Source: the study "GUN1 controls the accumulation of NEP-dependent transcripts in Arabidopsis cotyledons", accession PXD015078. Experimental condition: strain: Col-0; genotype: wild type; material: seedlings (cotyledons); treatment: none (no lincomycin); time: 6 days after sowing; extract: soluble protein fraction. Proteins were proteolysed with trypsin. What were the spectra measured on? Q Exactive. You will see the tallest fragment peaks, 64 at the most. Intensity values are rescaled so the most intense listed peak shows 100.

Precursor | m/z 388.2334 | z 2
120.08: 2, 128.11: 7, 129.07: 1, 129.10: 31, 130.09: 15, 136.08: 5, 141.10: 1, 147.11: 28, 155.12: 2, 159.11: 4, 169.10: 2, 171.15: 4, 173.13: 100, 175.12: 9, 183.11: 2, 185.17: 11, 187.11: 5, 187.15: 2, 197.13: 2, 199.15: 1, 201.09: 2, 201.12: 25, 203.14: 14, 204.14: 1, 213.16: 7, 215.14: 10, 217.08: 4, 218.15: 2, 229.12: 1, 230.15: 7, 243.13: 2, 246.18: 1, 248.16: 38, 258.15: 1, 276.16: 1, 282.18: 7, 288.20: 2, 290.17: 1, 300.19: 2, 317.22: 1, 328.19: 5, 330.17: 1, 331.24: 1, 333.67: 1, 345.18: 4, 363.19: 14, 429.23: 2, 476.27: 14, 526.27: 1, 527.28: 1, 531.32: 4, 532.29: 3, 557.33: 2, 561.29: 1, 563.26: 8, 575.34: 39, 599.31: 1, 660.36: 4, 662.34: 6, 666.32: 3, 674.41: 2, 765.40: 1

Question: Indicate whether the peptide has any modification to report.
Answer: None.

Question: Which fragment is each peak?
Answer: y1 +K 147.11, y2 +T 248.16, y3 +D 363.19, y4 +L 476.27, y5 +V 575.34, y6 +V 674.41, b2 +TV 201.12, b3 +V 300.19, y1-H2O 129.10, y1-NH3 130.09, y2-H2O 230.15, y3-H2O 345.18, y5-H2O 557.33, b2-H2O 183.11, b3-H2O 282.18, a2 173.13, int(VV-CO) 171.15, int(VL-CO) 185.17, int(VV) 199.15, int(VL) 213.16, int(DT) 217.08, int(LD) 229.12, int(VLD) 328.19, int(LDT) 330.17, int(VLDT) 429.23

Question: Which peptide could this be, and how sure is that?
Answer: {"TVVLDTK": "99%"}